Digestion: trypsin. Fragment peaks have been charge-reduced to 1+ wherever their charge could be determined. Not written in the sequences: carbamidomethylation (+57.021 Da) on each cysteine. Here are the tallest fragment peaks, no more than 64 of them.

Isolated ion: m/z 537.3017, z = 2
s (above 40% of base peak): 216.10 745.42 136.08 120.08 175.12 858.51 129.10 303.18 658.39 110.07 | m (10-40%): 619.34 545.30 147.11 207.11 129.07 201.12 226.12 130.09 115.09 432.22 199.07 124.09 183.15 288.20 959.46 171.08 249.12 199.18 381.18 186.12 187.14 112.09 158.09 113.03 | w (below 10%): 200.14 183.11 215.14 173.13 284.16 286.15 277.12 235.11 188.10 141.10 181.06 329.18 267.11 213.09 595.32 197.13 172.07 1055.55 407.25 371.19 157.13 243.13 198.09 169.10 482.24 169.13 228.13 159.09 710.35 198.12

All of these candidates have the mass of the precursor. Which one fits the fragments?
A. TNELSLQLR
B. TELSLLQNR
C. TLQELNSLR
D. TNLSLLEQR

Answer D: TNLSLLEQR. How many b and y ions does each candidate match? 4 for A, 1 for B, 3 for C and 9 for D.

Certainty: 99%
Annotated peaks:
immonium R-NH3	112.09
y1-NH3	158.09
y1	175.12
a2	188.10
b2-H2O	198.09
b2-NH3	199.07
b2	216.10
y2-NH3	286.15
y2	303.18
b3	329.18
internal LEQ	371.19
y3	432.22
y4	545.30
y5	658.39
y6	745.42
y7	858.51